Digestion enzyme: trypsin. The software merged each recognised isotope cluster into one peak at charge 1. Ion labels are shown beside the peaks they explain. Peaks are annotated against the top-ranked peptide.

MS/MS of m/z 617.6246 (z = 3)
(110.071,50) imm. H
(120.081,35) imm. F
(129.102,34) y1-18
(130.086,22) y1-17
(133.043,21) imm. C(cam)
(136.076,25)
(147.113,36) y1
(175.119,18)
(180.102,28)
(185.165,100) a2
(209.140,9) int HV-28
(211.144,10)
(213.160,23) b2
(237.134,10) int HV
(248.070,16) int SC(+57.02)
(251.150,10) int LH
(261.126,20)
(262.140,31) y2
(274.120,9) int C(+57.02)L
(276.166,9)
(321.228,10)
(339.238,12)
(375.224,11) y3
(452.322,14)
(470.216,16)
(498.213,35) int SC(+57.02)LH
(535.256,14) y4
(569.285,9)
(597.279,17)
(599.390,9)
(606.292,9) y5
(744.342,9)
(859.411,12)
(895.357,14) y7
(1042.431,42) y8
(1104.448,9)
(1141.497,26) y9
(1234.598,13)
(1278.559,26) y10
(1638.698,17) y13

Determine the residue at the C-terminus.
The residue is lysine (K).

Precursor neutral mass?
1849.852 Da, the result of (m/z minus 1.00728) times 3.

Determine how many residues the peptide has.
A total of 15 residues.

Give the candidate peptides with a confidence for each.
VLSC(+57.02)LHVFC(+57.02)EAC(+57.02)IDK (0.99)

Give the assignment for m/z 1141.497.
m/z 1141.497, ion y9, the last 9 residues (VFCEACIDK), charge 1+.

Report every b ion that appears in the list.
b2.